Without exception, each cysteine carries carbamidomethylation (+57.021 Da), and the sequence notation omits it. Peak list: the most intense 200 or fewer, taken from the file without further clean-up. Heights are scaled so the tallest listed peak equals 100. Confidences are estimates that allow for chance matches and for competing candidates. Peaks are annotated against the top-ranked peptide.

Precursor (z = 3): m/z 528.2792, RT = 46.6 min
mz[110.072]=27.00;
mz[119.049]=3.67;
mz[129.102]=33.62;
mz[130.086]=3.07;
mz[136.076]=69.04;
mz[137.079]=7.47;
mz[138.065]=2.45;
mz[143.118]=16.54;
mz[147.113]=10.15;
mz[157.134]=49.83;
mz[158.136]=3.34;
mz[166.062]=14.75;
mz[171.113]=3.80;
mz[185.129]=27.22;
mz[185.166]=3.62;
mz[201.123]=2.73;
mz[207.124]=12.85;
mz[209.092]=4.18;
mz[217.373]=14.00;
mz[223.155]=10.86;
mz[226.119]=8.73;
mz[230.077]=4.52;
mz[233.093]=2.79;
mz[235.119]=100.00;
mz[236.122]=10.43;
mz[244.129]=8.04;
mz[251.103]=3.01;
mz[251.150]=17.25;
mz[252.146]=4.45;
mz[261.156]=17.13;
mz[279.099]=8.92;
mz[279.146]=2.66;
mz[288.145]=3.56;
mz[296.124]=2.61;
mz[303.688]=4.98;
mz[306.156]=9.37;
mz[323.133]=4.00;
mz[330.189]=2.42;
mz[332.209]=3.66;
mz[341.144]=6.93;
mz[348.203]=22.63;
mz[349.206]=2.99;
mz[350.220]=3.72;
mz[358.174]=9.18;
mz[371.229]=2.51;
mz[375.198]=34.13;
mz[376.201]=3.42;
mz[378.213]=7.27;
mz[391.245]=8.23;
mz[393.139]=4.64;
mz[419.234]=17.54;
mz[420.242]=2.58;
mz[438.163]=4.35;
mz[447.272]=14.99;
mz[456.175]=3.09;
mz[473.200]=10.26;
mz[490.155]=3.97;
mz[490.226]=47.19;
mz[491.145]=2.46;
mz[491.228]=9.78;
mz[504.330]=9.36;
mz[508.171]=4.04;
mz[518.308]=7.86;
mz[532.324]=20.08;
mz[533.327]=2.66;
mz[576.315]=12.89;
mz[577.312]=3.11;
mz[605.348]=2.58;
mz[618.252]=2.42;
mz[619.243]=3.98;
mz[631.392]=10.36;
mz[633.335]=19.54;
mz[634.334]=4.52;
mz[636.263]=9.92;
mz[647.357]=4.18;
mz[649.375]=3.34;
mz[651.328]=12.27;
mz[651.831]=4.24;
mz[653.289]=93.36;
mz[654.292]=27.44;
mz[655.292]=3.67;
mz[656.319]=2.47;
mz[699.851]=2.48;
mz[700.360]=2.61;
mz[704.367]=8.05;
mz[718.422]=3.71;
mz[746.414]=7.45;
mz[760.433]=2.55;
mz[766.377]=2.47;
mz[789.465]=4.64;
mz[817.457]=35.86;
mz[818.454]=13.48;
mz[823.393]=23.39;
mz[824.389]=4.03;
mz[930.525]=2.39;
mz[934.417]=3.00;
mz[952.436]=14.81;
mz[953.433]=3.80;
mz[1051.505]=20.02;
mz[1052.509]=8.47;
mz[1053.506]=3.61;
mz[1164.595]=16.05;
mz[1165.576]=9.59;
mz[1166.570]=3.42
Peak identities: y1 +K 147.113 | y2 +N 261.156 | y3 +N 375.198 | y4 +D 490.226 | y5 +Y 653.289 | y6 +I 766.377 | y7 +G 823.393 | y8 +E 952.436 | y9 +V 1051.505 | y10 +L 1164.595 | y11^2+ +H 651.328 | y12^2+ +P 699.851 | b2 +IA 185.129 | b5 +PHL 532.324 | b6 +V 631.392 | b7 +E 760.433 | b8 +G 817.457 | y1-H2O 129.102 | y1-NH3 130.086 | y2-NH3 244.129 | y3-NH3 358.174 | y4-NH3 473.200 | y5-NH3 636.263 | y8-H2O 934.417 | a2 157.134 | a5 504.330 | a8 789.465 | int. GI-CO 143.118 | int. GI 171.113 | int. PH-CO 207.124 | int. HL-CO 223.155 | int. DN 230.077 | int. PH 235.119 | int. YD-CO 251.103 | int. HL 251.150 | int. YD 279.099 | int. APH 306.156 | int. PHL 348.203 | int. HLV 350.220 | int. YDN 393.139 | int. PHLV 447.272 | int. PHLVE 576.315 | int. PHLVEG 633.335 | immonium H 110.072 | immonium Y 136.076 | immonium Y isotope 137.079 | a2 isotope 158.136 | int. PH isotope 236.122 | int. PHL isotope 349.206 | y3 isotope 376.201 | y4 isotope 491.228 | b5 isotope 533.327 | int. PHLVEG isotope 634.334 | y11^2+ isotope 651.831 | y5 isotope 654.292 | y5 2nd isotope 655.292 | b8 isotope 818.454 | y7 isotope 824.389 | y8 isotope 953.433 | y9 isotope 1052.509 | y9 2nd isotope 1053.506
Possible identities:
1) IAPHLVEGIYDNNK (99%)
PTMs: none; Chemical formula: C71H111N19O22; Calculated mass: 1581.8151 Da; Matched intensity: 82%; From protein: Penicillin-binding protein PBP2B (pbp2b, A0AAX1JZC5); Protein positions: 550-563; Stretches of unproven order: I1-A2

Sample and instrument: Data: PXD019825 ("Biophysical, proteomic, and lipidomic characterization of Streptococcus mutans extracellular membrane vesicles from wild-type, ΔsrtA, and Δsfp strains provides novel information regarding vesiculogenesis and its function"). The sample comes from Streptococcus mutans serotype C. Digest: trypsin. Which instrument? Q Exactive HF.